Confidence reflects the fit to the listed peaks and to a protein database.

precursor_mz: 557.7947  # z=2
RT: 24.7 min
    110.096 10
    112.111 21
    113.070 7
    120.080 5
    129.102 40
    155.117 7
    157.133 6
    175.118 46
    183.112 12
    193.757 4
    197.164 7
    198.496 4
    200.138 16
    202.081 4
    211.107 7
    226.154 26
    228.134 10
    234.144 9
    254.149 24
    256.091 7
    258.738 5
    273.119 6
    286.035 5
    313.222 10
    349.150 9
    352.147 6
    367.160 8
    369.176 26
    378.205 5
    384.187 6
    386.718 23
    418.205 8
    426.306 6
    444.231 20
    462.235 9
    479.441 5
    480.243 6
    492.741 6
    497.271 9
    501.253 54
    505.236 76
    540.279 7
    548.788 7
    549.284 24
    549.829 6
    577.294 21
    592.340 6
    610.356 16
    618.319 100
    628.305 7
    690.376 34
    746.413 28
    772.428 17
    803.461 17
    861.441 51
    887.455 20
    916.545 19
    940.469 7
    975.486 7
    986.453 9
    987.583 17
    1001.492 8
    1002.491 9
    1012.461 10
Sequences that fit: none found
Neutral mass: 1113.575 Da

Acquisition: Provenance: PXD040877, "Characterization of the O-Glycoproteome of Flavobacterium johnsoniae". The biological source of the sample is Flavobacterium johnsoniae UW101. Experimental condition: strain: UW101; extract: SDS-PAGE gel bands, trypsin digest. Protease: trypsin. Instrument used: Orbitrap Fusion Lumos.